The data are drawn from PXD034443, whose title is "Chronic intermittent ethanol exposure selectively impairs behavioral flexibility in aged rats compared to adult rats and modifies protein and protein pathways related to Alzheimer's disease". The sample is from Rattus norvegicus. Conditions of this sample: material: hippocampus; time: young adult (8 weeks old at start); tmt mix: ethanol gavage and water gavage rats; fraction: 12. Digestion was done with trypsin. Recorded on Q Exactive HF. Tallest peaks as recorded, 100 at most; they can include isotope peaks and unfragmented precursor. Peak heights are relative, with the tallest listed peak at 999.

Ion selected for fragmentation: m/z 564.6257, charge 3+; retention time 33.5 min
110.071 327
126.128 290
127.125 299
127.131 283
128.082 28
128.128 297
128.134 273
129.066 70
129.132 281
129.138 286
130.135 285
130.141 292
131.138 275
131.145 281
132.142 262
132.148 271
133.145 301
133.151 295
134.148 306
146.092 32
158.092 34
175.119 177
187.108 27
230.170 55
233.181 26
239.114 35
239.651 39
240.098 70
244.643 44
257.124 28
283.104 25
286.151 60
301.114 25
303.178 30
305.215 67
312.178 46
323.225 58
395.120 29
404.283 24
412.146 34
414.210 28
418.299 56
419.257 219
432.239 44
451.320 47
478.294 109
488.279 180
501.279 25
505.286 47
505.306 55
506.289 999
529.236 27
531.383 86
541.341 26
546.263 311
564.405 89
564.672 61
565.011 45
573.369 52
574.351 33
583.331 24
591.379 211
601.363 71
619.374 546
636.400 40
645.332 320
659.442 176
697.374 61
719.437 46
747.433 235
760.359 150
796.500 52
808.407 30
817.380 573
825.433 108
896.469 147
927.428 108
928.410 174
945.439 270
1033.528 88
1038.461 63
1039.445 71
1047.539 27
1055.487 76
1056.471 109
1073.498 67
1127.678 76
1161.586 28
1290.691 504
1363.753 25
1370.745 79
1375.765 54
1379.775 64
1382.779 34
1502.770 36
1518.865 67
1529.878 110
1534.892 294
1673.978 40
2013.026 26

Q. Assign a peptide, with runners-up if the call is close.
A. [TMTpro]-NSLQQGDVDGAQR
Est. probability: 0.99

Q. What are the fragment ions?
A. 126.128 is reporter; 127.125 is reporter; 127.131 is reporter; 128.128 is reporter; 128.134 is reporter; 129.066 is internal-GA; 129.132 is reporter; 129.138 is reporter; 130.135 is reporter; 130.141 is reporter; 131.138 is reporter; 131.145 is reporter; 132.142 is reporter; 132.148 is reporter; 133.145 is reporter; 133.151 is reporter; 134.148 is reporter; 158.092 is y1-NH3; 175.119 is y1; 257.124 is internal-QQ; 286.151 is y2-NH3; 301.114 is internal-QGD; 303.178 is y2; 305.215 is whole tag; 414.210 is y4-NH3; 419.257 is b1; 478.294 is a2; 488.279 is b2-H2O; 506.289 is b2; 529.236 is y5-NH3; 546.263 is y5; 591.379 is a3; 601.363 is b3-H2O; 619.374 is b3; 645.332 is y6; 719.437 is a4; 747.433 is b4; 760.359 is y7; 817.380 is y8; 927.428 is y9-H2O; 928.410 is y9-NH3; 945.439 is y9; 1047.539 is b7; 1055.487 is y10-H2O; 1056.471 is y10-NH3; 1073.498 is y10

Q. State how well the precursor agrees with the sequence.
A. With a calculated m/z of 564.6259, the error comes to -0.4 ppm.

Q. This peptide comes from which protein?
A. Proline-rich transmembrane protein 2 (Prrt2, D3ZFB6), residues 300 to 312; number of other genes with the same peptide: 1.